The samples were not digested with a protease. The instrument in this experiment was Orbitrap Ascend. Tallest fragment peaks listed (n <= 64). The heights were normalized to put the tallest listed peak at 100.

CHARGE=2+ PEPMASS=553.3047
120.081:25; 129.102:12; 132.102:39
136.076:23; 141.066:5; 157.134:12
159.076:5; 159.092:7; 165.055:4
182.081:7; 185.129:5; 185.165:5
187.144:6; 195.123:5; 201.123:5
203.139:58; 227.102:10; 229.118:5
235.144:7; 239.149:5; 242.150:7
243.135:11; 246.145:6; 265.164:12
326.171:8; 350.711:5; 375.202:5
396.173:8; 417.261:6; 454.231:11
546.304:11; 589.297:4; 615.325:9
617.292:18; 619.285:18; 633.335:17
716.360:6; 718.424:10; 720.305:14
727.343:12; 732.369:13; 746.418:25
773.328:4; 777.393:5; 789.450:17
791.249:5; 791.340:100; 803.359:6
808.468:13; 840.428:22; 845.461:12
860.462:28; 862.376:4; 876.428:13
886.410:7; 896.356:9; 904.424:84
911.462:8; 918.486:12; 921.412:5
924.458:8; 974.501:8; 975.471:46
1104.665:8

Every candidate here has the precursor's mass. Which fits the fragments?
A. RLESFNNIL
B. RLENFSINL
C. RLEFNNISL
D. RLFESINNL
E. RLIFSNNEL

D; RLFESINNL.

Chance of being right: 0.99
Assignments: {"120.081": "immonium F", "132.102": "y1", "229.118": "y2-NH3", "246.145": "y2", "417.261": "b3", "546.304": "b4", "615.325": "b5-H2O", "633.335": "b5", "718.424": "a6", "746.418": "b6", "860.462": "b7", "974.501": "b8"}